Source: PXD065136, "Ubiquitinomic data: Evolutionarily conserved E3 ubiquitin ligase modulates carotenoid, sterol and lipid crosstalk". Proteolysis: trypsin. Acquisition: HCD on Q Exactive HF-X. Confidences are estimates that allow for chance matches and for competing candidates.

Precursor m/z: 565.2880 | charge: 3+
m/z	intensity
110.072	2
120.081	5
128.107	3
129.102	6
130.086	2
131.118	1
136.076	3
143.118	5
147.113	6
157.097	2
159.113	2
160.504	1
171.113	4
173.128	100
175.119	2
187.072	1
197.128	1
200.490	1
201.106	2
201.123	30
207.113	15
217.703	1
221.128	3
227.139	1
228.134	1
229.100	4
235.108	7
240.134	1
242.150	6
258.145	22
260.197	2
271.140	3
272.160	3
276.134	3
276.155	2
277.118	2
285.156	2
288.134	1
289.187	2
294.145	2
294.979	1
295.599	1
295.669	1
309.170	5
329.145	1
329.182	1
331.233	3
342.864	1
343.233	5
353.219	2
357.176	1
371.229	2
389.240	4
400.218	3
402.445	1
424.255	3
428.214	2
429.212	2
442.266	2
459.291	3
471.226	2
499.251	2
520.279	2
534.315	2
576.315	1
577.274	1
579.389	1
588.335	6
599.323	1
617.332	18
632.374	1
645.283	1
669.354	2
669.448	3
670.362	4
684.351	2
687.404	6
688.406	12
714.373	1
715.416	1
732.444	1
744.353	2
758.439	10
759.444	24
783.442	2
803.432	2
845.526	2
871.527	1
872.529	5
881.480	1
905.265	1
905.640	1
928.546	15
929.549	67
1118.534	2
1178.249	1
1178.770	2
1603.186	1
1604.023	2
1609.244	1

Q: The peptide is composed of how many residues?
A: Number of residues: 14.

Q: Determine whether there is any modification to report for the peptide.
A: Yes, the following: a diglycine remnant of ubiquitin on K4.

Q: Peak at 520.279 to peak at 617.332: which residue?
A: The gap is 97.053, which matches proline (P), residue mass 97.053.

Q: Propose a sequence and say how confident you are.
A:
1. SFVK(+114.04)GEESVPMLEK 0.99

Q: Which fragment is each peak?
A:
120.081,imm F
129.102,y1-H2O+
130.086,y1-NH3+
147.113,y1+
207.113,a2+
235.108,b2+
258.145,y2-H2O+
276.155,y2+
309.170,y5++
371.229,y3-H2O+
389.240,y3+
520.279,y4+
576.315,b4+
599.323,y5-H2O+
617.332,y5+
803.432,y7+
1118.534,y10+
Looks chimeric with: TVGLAVEQAIK (2+), giving b2+ 201.123, y2+ 260.197, y3+ 331.233, b5+ 442.266, y4+ 459.291, y5+ 588.335, y6+ 687.404, y7+ 758.439, y8+ 871.527, y9+ 928.546